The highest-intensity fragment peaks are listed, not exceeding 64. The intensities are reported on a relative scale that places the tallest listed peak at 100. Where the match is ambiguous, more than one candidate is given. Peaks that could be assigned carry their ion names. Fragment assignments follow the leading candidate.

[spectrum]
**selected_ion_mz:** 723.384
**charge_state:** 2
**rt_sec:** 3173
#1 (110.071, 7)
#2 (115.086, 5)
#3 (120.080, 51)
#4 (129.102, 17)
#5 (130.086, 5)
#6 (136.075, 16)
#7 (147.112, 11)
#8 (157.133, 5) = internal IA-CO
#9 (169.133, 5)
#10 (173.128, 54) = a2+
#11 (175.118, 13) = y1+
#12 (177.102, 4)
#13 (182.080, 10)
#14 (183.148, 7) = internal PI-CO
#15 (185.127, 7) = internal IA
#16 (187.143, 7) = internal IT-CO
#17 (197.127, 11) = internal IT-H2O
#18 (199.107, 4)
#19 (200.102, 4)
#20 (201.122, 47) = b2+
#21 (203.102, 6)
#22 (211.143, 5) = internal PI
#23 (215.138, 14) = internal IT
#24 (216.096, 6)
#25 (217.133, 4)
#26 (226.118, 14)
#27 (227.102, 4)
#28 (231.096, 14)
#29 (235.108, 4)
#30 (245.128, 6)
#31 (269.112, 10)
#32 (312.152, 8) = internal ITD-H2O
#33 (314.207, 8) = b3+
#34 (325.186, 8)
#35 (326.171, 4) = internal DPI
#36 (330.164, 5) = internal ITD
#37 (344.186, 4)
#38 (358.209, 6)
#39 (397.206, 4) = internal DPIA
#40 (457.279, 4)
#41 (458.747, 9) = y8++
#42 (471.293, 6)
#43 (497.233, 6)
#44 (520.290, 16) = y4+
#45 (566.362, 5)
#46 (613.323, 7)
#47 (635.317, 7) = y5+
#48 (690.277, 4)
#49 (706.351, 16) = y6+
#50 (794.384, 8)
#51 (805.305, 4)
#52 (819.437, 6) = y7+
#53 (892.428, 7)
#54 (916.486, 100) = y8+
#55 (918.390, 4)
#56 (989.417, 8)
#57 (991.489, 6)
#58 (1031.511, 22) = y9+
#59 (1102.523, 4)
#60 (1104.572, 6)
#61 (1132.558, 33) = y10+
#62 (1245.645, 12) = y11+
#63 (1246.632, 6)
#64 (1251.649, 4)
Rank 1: SIITDPIADMLTR
Confidence: very strong
Calculated monoisotopic mass: 1444.7596 Da
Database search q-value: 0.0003

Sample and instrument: The proteins underwent trypsin digestion. Run on Orbitrap Exploris 480, fragmented with HCD.